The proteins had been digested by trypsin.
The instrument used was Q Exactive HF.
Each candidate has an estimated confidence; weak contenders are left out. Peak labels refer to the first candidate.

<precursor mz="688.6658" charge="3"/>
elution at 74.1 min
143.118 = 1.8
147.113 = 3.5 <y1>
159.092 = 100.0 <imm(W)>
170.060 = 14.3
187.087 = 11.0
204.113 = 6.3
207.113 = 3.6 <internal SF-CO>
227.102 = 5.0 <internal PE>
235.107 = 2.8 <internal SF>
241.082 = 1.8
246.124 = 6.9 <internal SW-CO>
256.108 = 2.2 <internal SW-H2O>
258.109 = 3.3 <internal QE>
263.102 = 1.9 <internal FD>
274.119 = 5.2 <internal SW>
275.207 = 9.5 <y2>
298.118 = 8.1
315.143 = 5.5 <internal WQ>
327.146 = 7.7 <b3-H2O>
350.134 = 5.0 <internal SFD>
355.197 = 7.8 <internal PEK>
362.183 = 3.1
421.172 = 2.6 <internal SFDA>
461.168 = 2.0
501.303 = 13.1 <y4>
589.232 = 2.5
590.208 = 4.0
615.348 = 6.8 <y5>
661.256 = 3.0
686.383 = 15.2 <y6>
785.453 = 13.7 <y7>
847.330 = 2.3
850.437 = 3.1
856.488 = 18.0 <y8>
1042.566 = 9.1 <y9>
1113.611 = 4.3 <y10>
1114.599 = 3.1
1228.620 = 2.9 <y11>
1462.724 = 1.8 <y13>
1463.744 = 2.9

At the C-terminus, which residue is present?
K = lysine.

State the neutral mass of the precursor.
2062.976 Da, where the mass equals 3 times (m/z − 1.00728).

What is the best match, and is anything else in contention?
ASWQESFDAWAVANPEKK, very high, 99%